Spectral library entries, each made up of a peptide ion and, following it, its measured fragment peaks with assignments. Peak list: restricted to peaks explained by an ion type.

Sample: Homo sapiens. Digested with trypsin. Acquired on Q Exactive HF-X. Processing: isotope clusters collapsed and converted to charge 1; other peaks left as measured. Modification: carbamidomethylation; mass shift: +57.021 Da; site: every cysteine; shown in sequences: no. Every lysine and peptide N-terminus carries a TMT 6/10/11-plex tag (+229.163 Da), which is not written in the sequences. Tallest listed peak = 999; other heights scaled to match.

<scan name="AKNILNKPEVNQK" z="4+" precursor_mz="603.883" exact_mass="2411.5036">
<mz_array>1755.06 1696.08 1641.02 1527.93 1469.98 1441.99 1112.72 998.68 943.54 885.60 857.60 772.51 744.52 717.45 658.47 630.47 618.38 556.86 504.34 376.28 301.21 273.21 230.17 102.06</mz_array>
<intensity_array>48 259 49 90 226 124 49 187 344 222 298 216 85 109 54 51 179 77 112 394 70 55 999 81</intensity_array>
<assignment>"y11" "b9" "y10" "y9" "b7" "a7" "b6" "b5" "y6" "b4" "a4" "b3" "a3" "y4" "b2" "a2" "y3" "b6(2+)" "y2" "y1" "b1" "a1" "whole tag" "imm(E)"</assignment>
</scan>
Probability correct: 0.99